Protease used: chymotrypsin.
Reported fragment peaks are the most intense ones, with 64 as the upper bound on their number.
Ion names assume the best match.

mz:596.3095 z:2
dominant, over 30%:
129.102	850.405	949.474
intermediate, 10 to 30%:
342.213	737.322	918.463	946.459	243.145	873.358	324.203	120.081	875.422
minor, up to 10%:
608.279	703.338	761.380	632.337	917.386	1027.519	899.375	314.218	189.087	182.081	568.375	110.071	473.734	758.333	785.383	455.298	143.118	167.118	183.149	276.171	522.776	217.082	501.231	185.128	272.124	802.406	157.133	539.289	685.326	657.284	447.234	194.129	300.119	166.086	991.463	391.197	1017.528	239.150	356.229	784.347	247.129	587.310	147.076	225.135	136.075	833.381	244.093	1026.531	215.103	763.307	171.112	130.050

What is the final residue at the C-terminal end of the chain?
Phenylalanine [F].

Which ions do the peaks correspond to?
{"120.081": "imm F", "166.086": "y1", "225.135": "b3-H2O", "243.145": "b3", "314.218": "a4", "324.203": "b4-H2O", "342.213": "b4", "455.298": "b5", "539.289": "y9++", "587.310": "p-H2O++", "608.279": "y5", "737.322": "y6", "833.381": "y7-NH3", "850.405": "y7", "949.474": "y8", "1026.531": "b10"}

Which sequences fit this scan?
GGKVLERDGNF - very strong, 99%

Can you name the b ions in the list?
b3, b4, b5 and b10.

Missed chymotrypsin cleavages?
1 (after L5).